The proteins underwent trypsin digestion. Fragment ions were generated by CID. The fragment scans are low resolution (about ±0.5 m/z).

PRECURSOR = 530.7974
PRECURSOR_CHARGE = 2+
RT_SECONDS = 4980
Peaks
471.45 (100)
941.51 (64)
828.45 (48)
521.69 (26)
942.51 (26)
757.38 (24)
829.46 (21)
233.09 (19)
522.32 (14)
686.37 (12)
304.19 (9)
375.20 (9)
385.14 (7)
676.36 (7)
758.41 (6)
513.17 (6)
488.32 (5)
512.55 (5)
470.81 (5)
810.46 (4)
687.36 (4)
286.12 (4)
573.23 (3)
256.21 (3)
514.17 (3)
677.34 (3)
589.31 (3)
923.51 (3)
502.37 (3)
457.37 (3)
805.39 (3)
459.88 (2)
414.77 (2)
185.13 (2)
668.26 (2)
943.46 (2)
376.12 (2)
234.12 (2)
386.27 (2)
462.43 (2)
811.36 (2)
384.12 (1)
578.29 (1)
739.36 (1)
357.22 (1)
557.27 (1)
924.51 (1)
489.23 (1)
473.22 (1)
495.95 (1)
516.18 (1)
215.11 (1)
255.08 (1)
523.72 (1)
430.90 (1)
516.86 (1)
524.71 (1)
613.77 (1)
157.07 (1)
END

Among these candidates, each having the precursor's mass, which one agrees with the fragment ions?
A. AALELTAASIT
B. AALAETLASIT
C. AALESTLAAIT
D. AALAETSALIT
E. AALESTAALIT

AALESTLAAIT, labeled C.

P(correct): 0.99
Peak identities:
m/z 233.09: y(2)
m/z 304.19: y(3)
m/z 375.20: y(4)
m/z 488.32: y(5)
m/z 589.31: y(6)
m/z 676.36: y(7)
m/z 805.39: y(8)
m/z 256.21: b(3)
m/z 385.14: b(4)
m/z 573.23: b(6)
m/z 686.37: b(7)
m/z 757.38: b(8)
m/z 828.45: b(9)
m/z 941.51: b(10)
m/z 286.12: y(3)-H2O
m/z 668.26: b(7)-H2O
m/z 810.46: b(9)-H2O
m/z 923.51: b(10)-H2O
m/z 521.69: prec-H2O^2+
m/z 376.12: y(4) M+1
m/z 386.27: b(4) M+1
m/z 489.23: y(5) M+1
m/z 677.34: y(7) M+1
m/z 687.36: b(7) M+1
m/z 758.41: b(8) M+1
m/z 811.36: b(9)-H2O M+1
m/z 829.46: b(9) M+1
m/z 924.51: b(10)-H2O M+1
m/z 942.51: b(10) M+1